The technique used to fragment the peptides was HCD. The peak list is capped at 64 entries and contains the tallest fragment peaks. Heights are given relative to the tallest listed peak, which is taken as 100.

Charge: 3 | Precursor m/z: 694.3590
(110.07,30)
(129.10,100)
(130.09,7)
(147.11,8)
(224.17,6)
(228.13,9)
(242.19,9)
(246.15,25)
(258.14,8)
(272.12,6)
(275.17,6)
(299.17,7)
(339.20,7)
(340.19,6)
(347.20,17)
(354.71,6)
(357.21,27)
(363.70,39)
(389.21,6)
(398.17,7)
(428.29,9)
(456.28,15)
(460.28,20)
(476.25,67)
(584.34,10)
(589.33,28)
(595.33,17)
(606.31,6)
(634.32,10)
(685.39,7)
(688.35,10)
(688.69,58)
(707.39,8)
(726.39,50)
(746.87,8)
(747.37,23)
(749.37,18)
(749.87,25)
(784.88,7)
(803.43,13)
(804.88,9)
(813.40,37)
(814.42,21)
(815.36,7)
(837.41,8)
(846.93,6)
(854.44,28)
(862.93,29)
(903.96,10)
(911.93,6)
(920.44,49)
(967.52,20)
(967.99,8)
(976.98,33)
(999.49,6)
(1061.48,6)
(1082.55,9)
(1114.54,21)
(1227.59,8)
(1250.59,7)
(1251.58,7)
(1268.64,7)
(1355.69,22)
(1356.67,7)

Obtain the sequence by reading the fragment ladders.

The precursor at m/z 694.3590 with charge 3+ has a neutral mass of 2080.055 Da.

y series, C-terminal end first, starting from the mass of water plus a proton (19.018):
y1 147.11: +128.09 = K
y2 275.17: +128.06 = Q
y3 389.21: +114.04 = N
y4 476.25: +87.04 = S
y5 589.33: +113.08 = L/I
y6 726.39: +137.06 = H
y7 854.44: +128.05 = Q
y8 967.52: +113.08 = L/I
y9 1082.55: +115.03 = D
Intact peptide (MH+) less the final y ion: 998.51 = a gap (residues unknown)

b-ion series, N-terminus onward, starting at 1.007 (a proton):
b2 242.19: +241.18 = a gap that could be K + L/I
b3 357.21: +115.02 = D
b4 456.28: +99.07 = V
b? 584.34: +128.06 = a gap that could be Q, or A + G
b? 685.39: +101.05 = T
b? 814.42: +129.03 = E
b? 999.49: +185.07 = a gap that could be A + N, or G + Q
b? 1114.54: +115.05 = D
b? 1355.69: +241.15 = a gap that could be L/I + Q

The steps fix (241.18 Da)DV(128.06 Da)TE(185.07 Da)DLQHLSNQK, where a mass stands for residues that they leave open. L is written for L/I.

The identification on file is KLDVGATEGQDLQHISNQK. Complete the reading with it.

241.18 = KL (calculated 241.179)
128.06 = GA (calculated 128.059)
185.07 = GQ (calculated 185.080)
The whole peptide comes to 2080.055 Da, against 2080.055 measured.

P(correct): 99%
Peak annotations:
ion	m/z
immonium H	110.07
y1-H2O	129.10
y1-NH3	130.09
y1	147.11
b2-H2O	224.17
internal-VGA	228.13
b2	242.19
y2-NH3	258.14
internal-DVG	272.12
y2	275.17
b3-H2O	339.20
b3-NH3	340.19
b3	357.21
y6++	363.70
y3	389.21
a4	428.29
b4	456.28
y4	476.25
b6	584.34
y5	589.33
y11++	634.32
b7	685.39
parent-H2O+++	688.35
parent-NH3+++	688.69
y6	726.39
b14++	746.87
y13++	749.37
y14++	784.88
b15++	803.43
y15-NH3++	804.88
y15++	813.40
b8	814.42
y7-NH3	837.41
b16++	846.93
y7	854.44
y16++	862.93
b17++	903.96
y17-NH3++	911.93
y17++	920.44
y8	967.52
b18++	967.99
y18++	976.98
b10	999.49
y9	1082.55
b11	1114.54
y11-NH3	1250.59
b13	1355.69